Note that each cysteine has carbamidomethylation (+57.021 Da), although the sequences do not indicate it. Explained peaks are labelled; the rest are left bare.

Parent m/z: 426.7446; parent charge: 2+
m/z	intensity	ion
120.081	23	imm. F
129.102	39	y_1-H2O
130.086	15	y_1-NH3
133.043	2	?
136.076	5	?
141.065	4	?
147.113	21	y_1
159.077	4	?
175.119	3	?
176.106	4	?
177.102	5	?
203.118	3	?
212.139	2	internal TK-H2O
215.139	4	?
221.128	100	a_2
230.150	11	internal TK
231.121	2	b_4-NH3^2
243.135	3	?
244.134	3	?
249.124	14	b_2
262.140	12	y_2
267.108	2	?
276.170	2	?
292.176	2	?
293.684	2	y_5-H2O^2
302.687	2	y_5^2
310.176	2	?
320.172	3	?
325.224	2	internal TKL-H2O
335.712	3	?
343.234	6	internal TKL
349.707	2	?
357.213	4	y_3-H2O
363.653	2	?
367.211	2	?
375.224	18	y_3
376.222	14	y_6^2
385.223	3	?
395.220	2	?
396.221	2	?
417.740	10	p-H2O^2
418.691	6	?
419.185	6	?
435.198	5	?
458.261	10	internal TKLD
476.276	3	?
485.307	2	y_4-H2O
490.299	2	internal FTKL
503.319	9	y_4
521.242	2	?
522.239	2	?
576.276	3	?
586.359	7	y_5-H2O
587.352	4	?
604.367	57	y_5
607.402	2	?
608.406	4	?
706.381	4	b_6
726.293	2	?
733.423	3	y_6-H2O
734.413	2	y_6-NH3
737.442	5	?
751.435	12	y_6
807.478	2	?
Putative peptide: TFTKLDK
Probability: 99%
Formula: C39H65N9O12
Monoisotopic mass: 851.4753 Da
Precursor mass error: -0.7 ppm
Share of listed intensity explained: 78%
Bond coverage: 6 of 6
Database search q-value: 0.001
Observed mass: 851.475 Da
Residues whose order the peaks leave open: none

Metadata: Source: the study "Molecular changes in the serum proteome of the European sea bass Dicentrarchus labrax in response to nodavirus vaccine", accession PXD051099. This sample is of Dicentrarchus labrax origin. Sample conditions: material: blood serum. Cleaved with trypsin. Instrument used: Orbitrap Exploris 480.